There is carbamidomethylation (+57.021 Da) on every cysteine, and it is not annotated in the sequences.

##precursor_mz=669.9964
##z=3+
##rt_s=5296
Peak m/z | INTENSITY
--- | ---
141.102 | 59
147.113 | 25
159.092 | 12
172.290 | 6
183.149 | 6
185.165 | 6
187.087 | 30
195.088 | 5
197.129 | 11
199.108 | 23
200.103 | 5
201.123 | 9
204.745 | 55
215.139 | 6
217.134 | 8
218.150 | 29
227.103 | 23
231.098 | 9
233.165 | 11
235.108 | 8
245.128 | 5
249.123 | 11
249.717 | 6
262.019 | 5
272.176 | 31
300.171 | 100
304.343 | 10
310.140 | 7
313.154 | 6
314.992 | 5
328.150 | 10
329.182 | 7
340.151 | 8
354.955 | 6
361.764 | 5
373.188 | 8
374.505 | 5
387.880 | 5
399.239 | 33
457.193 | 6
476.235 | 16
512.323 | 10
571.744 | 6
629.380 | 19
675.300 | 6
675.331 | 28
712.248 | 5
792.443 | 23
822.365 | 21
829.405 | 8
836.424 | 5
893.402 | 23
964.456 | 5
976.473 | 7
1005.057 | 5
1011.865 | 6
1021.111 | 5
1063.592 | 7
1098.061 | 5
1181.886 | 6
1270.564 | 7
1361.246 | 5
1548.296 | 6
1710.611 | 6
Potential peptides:
1. LWVLPETEFAM(ox)AQEEAK: near certain, 99%
PTMs: oxidation on M11
Theoretical neutral mass: 2006.9659 Da
Mass error: +0.7 ppm
Matched intensity: 53%
Observed mass: 2006.967 Da
Peak annotations: y1 at 147.113 | Imm-W at 159.092 | int. PE-CO at 199.108 | int. AQ at 200.103 | y2-NH3 at 201.123 | y2 at 218.150 | int. PE at 227.103 | int. ET at 231.098 | a2 at 272.176 | b2 at 300.171 | int. PET-H2O at 310.140 | int. PET at 328.150 | y3-H2O at 329.182 | b3 at 399.239 | int. PETE at 457.193 | y4 at 476.235 | b4 at 512.323 | int. PETEFA at 675.300 | y6 at 675.331 | y7 at 822.365 | y8-CH4SO at 829.405 | y8 at 893.402 | y9-CH4SO at 976.473 | y11 at 1270.564

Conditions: The protease used was trypsin. Instrument | Q Exactive.